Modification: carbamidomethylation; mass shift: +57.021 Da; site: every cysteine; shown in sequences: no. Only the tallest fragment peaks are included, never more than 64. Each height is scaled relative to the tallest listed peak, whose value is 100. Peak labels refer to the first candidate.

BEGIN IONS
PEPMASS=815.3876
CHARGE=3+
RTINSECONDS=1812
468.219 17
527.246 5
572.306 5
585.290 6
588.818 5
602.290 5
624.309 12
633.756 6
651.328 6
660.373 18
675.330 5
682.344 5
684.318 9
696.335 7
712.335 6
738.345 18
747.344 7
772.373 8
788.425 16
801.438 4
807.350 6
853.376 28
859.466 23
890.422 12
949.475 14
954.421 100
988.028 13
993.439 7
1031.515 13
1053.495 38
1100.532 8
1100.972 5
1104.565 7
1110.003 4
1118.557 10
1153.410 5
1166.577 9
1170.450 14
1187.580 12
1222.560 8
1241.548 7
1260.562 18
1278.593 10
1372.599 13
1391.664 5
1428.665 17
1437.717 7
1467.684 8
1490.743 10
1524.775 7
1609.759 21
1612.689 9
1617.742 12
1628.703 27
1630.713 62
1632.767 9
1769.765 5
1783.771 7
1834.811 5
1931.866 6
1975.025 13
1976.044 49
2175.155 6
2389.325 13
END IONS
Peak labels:
468.219,y4
527.246,y10^2
624.309,y6
660.373,b7
738.345,y7
788.425,b8
853.376,y8
859.466,b9
890.422,y9-CH4SO
954.421,y9
993.439,y19-NH3^2
1031.515,b11
1053.495,y10
1100.532,b12-H2O
1100.972,y22-NH3^2
1118.557,b12
1166.577,y11
1260.562,b13-H2O
1278.593,b13
1391.664,b14
1490.743,b15
1931.866,y18
Likeliest peptide: LLSGAAFQADGSCLVTDNGVSSM[+15.9949]K
Match confidence: confident
Alternative assignments: none found
Modified residues: oxidation on M23; Molecular formula: C101H166N28O38S2; Calculated mass: 2443.1359 Da; Precursor mass error: +2.1 ppm

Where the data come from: The sample was obtained from Phytophthora nicotianae. Experimental condition: material: zoospore flagella membrane fraction; time: zoospore stage; medium: V8 liquid medium, then 2% water agar for 7 days, zoospores released in water; extract: membrane-enriched (Mem-PER), SDS-PAGE gel band in-gel tryptic digest. Enzyme: trypsin. MS/MS acquired on timsTOF Pro.